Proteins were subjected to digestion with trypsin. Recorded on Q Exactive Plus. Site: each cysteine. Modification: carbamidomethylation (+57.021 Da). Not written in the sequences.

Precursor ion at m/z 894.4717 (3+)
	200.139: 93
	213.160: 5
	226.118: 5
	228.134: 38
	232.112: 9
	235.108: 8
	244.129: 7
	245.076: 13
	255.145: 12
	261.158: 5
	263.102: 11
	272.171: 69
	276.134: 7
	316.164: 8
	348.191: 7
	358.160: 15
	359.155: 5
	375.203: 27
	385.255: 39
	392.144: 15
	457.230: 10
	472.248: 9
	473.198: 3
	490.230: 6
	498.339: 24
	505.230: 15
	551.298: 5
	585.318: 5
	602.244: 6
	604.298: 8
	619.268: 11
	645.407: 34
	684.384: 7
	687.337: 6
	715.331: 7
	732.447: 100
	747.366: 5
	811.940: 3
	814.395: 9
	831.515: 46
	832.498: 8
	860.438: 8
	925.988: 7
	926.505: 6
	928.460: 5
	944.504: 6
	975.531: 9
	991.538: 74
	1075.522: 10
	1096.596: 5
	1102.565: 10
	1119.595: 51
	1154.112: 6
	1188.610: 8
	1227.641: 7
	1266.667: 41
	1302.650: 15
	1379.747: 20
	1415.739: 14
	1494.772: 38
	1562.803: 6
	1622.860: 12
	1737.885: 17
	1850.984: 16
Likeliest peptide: NLFDELVLDKDLFQCVSFIIPR (99%)
Mods: only the fixed ones | Formula: C124H193N29O35S | Calculated mass: 2680.3935 Da | Precursor mass error: -0.1 ppm | Share of listed intensity explained: 92% | Backbone bonds with an ion: 19 of 21 | Residues whose order the peaks leave open: N1-L2, P21-R22
Fragment assignments:
200.139 a2
213.160 int. LV
228.134 b2
235.108 int. SF
244.129 int. DK
245.076 int. DE
255.145 y2-NH3
261.158 int. LF
263.102 int. FD
272.171 y2
276.134 int. FQ
348.191 int. SFI
358.160 int. DEL
359.155 int. DKD
375.203 b3
385.255 y3
392.144 int. FDE
457.230 int. DELV
473.198 b4-NH3
490.230 b4
498.339 y4
505.230 int. LFDE
551.298 y9-H2O 2+
585.318 b10-H2O 2+
602.244 b5-NH3
619.268 b5
645.407 y5
715.331 b6-NH3
732.447 y6
811.940 y13 2+
814.395 b7-NH3
831.515 y7
860.438 y14-H2O 2+
925.988 y15 2+
926.505 b8-H2O
944.504 b8
975.531 y16 2+
991.538 y8
1096.596 y18 2+
1102.565 y9-NH3
1119.595 y9
1154.112 y19 2+
1227.641 y20 2+
1266.667 y10
1302.650 b11
1379.747 y11
1415.739 b12
1494.772 y12
1562.803 b13
1622.860 y13
1737.885 y14
1850.984 y15